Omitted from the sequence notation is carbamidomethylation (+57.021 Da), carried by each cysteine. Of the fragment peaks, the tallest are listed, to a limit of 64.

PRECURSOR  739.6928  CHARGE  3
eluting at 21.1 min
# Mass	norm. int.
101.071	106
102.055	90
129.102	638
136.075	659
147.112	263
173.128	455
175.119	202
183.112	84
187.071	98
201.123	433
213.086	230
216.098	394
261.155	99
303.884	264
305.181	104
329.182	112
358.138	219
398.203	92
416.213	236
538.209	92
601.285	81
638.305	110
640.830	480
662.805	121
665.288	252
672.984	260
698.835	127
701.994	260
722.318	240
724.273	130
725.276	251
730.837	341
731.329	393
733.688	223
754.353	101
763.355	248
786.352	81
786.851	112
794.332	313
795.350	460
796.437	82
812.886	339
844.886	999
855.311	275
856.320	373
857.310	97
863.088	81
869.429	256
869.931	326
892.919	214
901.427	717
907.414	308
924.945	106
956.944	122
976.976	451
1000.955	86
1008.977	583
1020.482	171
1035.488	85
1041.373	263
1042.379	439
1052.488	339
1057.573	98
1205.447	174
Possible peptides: {"LSSQLVEHCQKLEEQM[Oxidation]NK": "99%"}
Mods: oxidation on M16; Elemental formula: C91H153N27O33S2; Calculated mass: 2216.0566 Da; Mass error: +0.0 ppm; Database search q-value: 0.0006; Organism: Homo sapiens; Residues whose order the peaks leave open: S3-Q4, H8-K11, E14-M16
Ions assigned: y1 (147.112); y2 (261.155); y5 (665.288); y6 (794.332); y7 (907.414); y11^2 (730.837); y12^2 (795.350); y13^2 (844.886); y14^2 (901.427); y16^2 (1008.977); y16^3 (672.984); y17^2 (1052.488); y17^3 (701.994); b2 (201.123); b4 (416.213); y1-H2O (129.102); y11-CH4SO^2 (698.835); y11-NH3^2 (722.318); y12-CH4SO^2 (763.355); y12-H2O^2 (786.352); y13-CH4SO^2 (812.886); y14-CH4SO^2 (869.429); y14-NH3^2 (892.919); y15-NH3^2 (956.944); y16-CH4SO^2 (976.976); b2-H2O (183.112); b4-H2O (398.203); a2 (173.128); parent-H2O^3 (733.688); int. SQ (216.098); int. SQL (329.182); Imm-Q (101.071); Imm-E (102.055); y12-H2O^2 iso1 (786.851); y14-CH4SO^2 iso1 (869.931)

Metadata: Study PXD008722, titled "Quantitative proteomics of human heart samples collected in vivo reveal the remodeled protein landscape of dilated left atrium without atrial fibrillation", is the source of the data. This one is from Homo sapiens. Recorded for this sample: material: right atrium biopsy; clinical group: mitral valve regurgitation; fraction: 8. Protease: trypsin. Instrument used: Q Exactive. Fragmentation used: HCD.